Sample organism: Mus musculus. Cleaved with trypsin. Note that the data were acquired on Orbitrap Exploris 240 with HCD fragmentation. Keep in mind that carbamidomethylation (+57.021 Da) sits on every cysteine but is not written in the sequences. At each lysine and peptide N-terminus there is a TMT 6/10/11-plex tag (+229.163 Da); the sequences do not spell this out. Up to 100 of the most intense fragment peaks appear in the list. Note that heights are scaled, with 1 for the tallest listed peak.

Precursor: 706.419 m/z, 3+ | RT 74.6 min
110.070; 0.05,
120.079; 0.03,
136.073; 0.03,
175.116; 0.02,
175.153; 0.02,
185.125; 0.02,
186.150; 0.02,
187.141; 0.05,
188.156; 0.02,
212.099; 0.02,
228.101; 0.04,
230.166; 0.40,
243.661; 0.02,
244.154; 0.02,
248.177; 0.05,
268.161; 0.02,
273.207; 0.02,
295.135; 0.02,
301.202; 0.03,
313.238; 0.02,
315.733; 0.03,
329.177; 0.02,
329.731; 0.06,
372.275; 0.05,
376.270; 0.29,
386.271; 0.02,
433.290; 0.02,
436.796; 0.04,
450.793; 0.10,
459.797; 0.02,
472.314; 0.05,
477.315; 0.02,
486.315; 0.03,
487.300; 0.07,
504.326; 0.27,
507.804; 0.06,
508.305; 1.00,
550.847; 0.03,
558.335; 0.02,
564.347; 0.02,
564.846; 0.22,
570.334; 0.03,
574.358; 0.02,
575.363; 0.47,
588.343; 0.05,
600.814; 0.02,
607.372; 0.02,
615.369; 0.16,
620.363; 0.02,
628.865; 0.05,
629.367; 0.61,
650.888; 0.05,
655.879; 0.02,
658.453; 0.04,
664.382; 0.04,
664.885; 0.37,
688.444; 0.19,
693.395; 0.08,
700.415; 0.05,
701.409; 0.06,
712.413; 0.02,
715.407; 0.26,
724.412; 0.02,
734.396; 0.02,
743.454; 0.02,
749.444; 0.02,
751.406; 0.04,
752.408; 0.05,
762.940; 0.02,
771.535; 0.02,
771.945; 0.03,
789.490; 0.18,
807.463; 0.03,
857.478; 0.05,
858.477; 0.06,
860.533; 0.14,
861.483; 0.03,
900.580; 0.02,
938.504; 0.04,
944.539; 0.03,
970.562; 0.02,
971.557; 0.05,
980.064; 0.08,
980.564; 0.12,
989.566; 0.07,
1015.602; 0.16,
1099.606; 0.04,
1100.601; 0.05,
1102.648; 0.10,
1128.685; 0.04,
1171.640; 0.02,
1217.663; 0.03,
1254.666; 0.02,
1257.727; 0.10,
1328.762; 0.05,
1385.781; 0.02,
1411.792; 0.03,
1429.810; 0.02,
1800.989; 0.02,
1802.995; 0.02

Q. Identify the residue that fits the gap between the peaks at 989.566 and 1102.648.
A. Between the peaks lies a gap of 113.082, matching leucine or isoleucine (L/I), for which the residue mass is 113.084.

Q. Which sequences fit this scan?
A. AKIEDLEATLAQK
Probability: 99%

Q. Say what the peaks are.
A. {"b5(2+)": 508.305, "b7(2+)": 629.367, "y3": 575.363, "cleaved tag": 230.166, "b8(2+)": 664.885, "y1": 376.270, "y2": 504.326, "b9(2+)": 715.407, "b6(2+)": 564.846, "y4": 688.444, "y5": 789.490, "b5": 1015.602, "y6": 860.533, "y8": 1102.648, "b4(2+)": 450.793, "b7": 1257.727, "y7": 989.566, "y2-NH3": 487.300, "b2(2+)": 329.731, "b8": 1328.762, "y7-H2O": 971.557, "precursor-H2O(3+)": 700.415, "b2": 658.453, "b6": 1128.685, "b10(2+)": 771.945, "y2-H2O": 486.315, "b11(2+)": 807.463, "b9-H2O": 1411.792, "b1": 301.202, "y3-NH3": 558.335, "b10-H2O(2+)": 762.940, "b8-H2O(2+)": 655.879, "b3(2+)": 386.271, "b3": 771.535, "b4": 900.580, "a1": 273.207, "b9": 1429.810, "b7-H2O(2+)": 620.363, "int(LA)": 185.125, "y2-NH3(2+)": 244.154}

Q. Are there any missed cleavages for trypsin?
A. Cleavage did not occur after K2; the total is 1.

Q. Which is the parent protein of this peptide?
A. Janus kinase and microtubule interacting protein 2 (Jakmip2, D3YXK0), residues 524 to 536.

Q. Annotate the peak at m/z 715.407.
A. Identity of m/z 715.407: b9(2+) - the first 9 residues (AKIEDLEAT), charge 2+.

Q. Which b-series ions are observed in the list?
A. b1, b2, b3, b4, b5, b6, b7, b8, b9, b10 and b11.